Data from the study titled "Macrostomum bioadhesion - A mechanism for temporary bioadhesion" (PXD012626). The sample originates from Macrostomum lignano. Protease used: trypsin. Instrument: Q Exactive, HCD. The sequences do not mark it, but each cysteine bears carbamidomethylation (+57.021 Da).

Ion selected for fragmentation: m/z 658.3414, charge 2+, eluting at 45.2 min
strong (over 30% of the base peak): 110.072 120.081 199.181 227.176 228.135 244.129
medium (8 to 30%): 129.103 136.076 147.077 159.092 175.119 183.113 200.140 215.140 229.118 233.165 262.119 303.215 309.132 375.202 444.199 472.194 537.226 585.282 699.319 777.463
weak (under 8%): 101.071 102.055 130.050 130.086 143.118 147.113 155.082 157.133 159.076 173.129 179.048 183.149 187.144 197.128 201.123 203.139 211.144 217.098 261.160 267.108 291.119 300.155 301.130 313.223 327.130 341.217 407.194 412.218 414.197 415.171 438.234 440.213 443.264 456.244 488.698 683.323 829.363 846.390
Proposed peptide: unknown